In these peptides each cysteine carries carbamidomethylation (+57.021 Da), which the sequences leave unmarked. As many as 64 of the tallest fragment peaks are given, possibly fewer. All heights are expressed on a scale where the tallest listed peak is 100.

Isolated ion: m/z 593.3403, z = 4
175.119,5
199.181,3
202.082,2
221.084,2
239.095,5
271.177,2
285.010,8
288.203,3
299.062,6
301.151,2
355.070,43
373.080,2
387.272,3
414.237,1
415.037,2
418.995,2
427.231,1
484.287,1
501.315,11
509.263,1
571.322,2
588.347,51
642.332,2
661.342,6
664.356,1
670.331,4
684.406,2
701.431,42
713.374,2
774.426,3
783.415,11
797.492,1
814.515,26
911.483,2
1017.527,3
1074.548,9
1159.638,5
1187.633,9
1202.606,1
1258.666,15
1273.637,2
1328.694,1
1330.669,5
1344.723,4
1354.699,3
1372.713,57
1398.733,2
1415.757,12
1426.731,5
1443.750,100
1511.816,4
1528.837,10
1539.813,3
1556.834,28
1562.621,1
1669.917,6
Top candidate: LGSQFHIPHGLANALLISNVIR, almost certain, 99%
Modifications: none; Error: -0.5 ppm; Share of listed intensity explained: 81%; Bond coverage: 15 of 21; Observed mass: 2369.332 Da; Residues the ladder does not order: L1-H6, P8-H9
Labelled peaks:
175.119	y1+
288.203	y2+
387.272	y3+
501.315	y4+
588.347	y5+
701.431	y6+
814.515	y7+
670.331	b6+
783.415	b7+
1017.527	b9+
509.263	b9++
1074.548	b10+
1187.633	b11+
1258.666	b12+
1372.713	b13+
1443.750	b14+
1556.834	b15+
1669.917	b16+
271.177	y2-NH3+
484.287	y4-NH3+
571.322	y5-NH3+
684.406	y6-NH3+
797.492	y7-NH3+
1354.699	b13-H2O+
1426.731	b14-NH3+
713.374	b14-H2O++
1539.813	b15-NH3+
642.332	a6+
1159.638	a11+
1344.723	a13+
1415.757	a14+
1528.837	a15+
202.082	int. SN
301.151	int. SNV
414.237	int. ISNV

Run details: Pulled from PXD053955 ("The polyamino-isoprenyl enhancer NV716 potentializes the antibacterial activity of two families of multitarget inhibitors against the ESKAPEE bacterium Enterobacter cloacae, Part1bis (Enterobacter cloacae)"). Organism(s): Enterobacter cloacae. Conditions of this sample: strain: ATCC 23355; material: cell lysate; extract: streptavidin enrichment of click-labelled proteins. Proteolytic enzyme: trypsin. Mass spectrometer: Q Exactive Plus. Fragment m/z values are singly charged equivalents where a charge could be assigned, and as recorded otherwise.